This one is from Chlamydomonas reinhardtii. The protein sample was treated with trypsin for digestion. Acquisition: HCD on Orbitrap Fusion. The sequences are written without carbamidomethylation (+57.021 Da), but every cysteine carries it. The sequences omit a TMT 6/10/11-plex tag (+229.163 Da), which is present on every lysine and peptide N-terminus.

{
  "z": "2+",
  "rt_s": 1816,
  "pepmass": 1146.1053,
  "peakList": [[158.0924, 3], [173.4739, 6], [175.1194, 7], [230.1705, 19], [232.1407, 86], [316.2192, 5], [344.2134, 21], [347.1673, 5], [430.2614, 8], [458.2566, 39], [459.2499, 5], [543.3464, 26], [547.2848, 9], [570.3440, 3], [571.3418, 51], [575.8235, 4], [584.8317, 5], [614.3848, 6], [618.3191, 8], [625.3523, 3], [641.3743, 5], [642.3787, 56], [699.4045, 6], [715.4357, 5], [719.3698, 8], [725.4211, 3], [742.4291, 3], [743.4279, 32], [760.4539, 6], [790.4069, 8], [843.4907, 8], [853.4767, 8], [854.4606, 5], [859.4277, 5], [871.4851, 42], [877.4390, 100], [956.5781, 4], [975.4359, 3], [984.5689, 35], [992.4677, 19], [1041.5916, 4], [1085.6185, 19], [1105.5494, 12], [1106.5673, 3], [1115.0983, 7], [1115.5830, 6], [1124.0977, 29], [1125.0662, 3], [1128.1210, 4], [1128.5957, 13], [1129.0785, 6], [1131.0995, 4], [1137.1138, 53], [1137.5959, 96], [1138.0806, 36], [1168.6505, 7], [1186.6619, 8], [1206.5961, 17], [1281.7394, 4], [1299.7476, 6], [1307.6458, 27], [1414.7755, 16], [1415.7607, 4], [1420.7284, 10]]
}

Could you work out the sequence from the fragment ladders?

For the precursor at m/z 1146.1053 in charge state 2+, the neutral mass is 2290.196 Da.

y-ion ladder, read starting at the C-terminus, from H2O plus a proton (19.018):
y1 175.1194: +156.1016 = R
y2 232.1407: +57.0213 = G
y3 347.1673: +115.0266 = D
y5 547.2848: +200.1175 = possibly L/I + S, or T + V (order not shown)
y6 618.3191: +71.0343 = A
y7 719.3698: +101.0507 = T
y8 790.4069: +71.0371 = A
y9 877.4390: +87.0321 = S
y10 992.4677: +115.0287 = D
y11 1105.5494: +113.0817 = L/I
y12 1206.5961: +101.0467 = T
y13 1307.6458: +101.0497 = T
y14 1420.7284: +113.0826 = L/I
Whole peptide (MH+) minus the last y ion: 870.47 = an open gap

Stepping through the b ions from the N-terminus, beginning from a proton (1.007):
b1 344.2134: +343.2061 = N with the terminal +229.16
b2 458.2566: +114.0432 = N
b3 571.3418: +113.0852 = L/I
b4 642.3787: +71.0369 = A
b5 743.4279: +101.0492 = T
b6 871.4851: +128.0572 = Q
b7 984.5689: +113.0838 = L/I
b8 1085.6185: +101.0496 = T
b9 1186.6619: +101.0434 = T
b10 1299.7476: +113.0857 = L/I
b11 1414.7755: +115.0279 = D

From these steps alone: NNLATQLTTLDSATA<200.1175>DGR. Each L may be isoleucine.

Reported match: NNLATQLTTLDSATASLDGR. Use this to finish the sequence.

SL accounts for the 200.1175 gap (calc. 200.116).
Whole peptide: calculated 2290.197 Da, measured 2290.196.

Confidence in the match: very high
What each peak is:
mz,ion
877.4390,y9
1137.5959,p-NH3^2
232.1407,y2
642.3787,b4
571.3418,b3
871.4851,b6
458.2566,b2
984.5689,b7
743.4279,b5
1307.6458,y13
543.3464,a3
344.2134,b1
230.1705,tag ion
1085.6185,b8
992.4677,y10
1206.5961,y12
1414.7755,b11
1105.5494,y11
1420.7284,y14
547.2848,y5
719.3698,y7
1186.6619,b9
843.4907,a6
430.2614,a2
618.3191,y6
790.4069,y8
853.4767,b6-H2O
175.1194,y1
1168.6505,b9-H2O
614.3848,a4
1299.7476,b10
347.1673,y3
715.4357,a5
316.2192,a1
854.4606,b6-NH3
859.4277,y9-H2O
956.5781,a7
1281.7394,b10-H2O
158.0924,y1-NH3
725.4211,b5-H2O
625.3523,b4-NH3
975.4359,y10-NH3